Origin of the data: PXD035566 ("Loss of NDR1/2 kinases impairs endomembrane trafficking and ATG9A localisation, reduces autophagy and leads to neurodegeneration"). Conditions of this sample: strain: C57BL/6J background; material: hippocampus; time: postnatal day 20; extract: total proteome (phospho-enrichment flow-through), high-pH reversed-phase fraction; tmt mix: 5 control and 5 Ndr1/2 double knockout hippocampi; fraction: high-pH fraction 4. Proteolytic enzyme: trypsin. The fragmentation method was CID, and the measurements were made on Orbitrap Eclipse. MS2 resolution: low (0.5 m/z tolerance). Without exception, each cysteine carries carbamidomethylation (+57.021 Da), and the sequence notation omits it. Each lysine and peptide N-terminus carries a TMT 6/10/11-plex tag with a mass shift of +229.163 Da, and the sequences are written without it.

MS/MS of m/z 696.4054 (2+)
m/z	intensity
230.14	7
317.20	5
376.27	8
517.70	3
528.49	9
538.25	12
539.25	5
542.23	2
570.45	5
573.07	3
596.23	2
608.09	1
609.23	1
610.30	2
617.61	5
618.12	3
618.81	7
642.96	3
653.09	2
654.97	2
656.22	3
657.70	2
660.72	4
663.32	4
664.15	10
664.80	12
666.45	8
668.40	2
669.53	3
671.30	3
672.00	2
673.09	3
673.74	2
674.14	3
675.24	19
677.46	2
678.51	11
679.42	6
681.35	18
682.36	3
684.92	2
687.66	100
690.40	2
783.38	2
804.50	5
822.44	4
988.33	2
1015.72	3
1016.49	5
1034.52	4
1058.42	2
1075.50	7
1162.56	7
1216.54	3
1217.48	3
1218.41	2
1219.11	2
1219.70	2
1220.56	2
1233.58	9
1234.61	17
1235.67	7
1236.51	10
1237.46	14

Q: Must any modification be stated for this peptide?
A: No, nothing to report.

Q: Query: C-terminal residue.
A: The residue is lysine (K).

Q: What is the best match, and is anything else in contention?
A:
1) SPREPGYK [very likely, 95%]

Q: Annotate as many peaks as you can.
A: {"prec-H2O++": 687.66, "b4-H2O+": 681.35, "y7++": 538.25, "y1+": 376.27, "y7+": 1075.50, "y5-H2O+": 804.50, "b7+": 1016.49, "b3+": 570.45, "b1+": 317.20, "y5+": 822.44}

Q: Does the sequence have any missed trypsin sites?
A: 1 missed, following R3.